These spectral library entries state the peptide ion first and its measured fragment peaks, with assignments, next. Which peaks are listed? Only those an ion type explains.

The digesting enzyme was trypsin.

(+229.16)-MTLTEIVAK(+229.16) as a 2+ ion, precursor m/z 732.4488
143.1175 18 internal VA-CO
171.1127 26 internal VA
187.1440 31 internal TL-CO
197.1284 27 internal TL-H2O
213.0867 21 internal TE-H2O
215.1389 39 internal TL
230.1700 999 cleaved tag
231.0978 27 internal TE
326.1699 22 internal LTE-H2O
333.2150 218 a1
344.1812 31 internal LTE
359.2496 18 y1-NH3
361.2105 338 b1
376.2753 481 y1
434.2631 88 a2
444.2478 54 b2-H2O
447.3122 460 y2
462.2579 357 b2
546.3807 364 y3
547.3461 57 a3
557.3323 45 b3-H2O
575.3419 219 b3
648.3961 32 a4
658.3802 58 b4-H2O
659.4647 163 y4
676.3889 166 b4
723.4421 81 parent-H2O²⁺
770.4918 33 y5-H2O
777.4377 87 a5
787.4239 79 b5-H2O
788.5065 114 y5
805.4323 543 b5
889.5541 181 y6
918.5146 316 b6
1002.6373 65 y7
1017.5853 174 b7
1085.6674 20 y8-H2O
1088.6160 49 b8
1103.6837 103 y8
Match probability: 99%